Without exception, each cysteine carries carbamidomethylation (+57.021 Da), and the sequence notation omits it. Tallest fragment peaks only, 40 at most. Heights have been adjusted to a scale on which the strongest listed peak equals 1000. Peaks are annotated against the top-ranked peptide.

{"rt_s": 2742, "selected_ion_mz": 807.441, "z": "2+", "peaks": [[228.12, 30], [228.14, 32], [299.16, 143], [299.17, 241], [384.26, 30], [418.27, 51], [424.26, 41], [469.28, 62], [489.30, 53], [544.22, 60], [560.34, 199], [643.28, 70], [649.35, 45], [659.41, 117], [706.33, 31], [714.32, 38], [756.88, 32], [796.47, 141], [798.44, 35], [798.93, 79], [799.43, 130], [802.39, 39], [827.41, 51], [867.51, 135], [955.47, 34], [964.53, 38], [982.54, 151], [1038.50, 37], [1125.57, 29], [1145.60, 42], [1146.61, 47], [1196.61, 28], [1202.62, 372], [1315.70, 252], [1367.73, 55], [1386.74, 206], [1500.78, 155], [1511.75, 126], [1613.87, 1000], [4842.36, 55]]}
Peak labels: 418.27 -> y4; 489.30 -> y5 +A; 560.34 -> y6 +A; 659.41 -> y7 +V; 796.47 -> y8 +H; 867.51 -> y9 +A; 982.54 -> y10 +D; 1145.60 -> y11 +Y; 1202.62 -> y12 +G; 1315.70 -> y13 +L; 1386.74 -> y14 +A; 1500.78 -> y15 +N; 228.14 -> b2 +LN; 299.17 -> b3 +A; 469.28 -> b5 +LG; 955.47 -> b9; 1125.57 -> b11 +VA; 1196.61 -> b12 +A; 964.53 -> y10-H2O; 649.35 -> y13-H2O(2+); 798.44 -> p-H2O(2+); 798.93 -> p-NH3(2+); 1613.87 -> p; 799.43 -> p-NH3(2+) M+1; 1146.61 -> y11 M+1
Likeliest peptide: LNALGYDAHVAAGTLK - near certain
PTMs: none; Molecular formula: C72H116N20O22; Calculated mass: 1612.8573 Da; Share of listed intensity explained: 81%; Backbone bonds with an ion: 12 of 15; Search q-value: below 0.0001; Source protein: Uncharacterized protein (XAT740_LOCUS38996, A0A815SAH9); Protein positions: 881-896; Observed mass: 1612.867 Da; Residues whose order the peaks leave open: G13-K16

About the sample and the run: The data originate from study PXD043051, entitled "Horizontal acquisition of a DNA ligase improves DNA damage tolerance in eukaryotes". Sample organism: Adineta vaga. Sample details: material: whole animal soluble protein extract. enzyme=trypsin. The instrument was timsTOF Pro.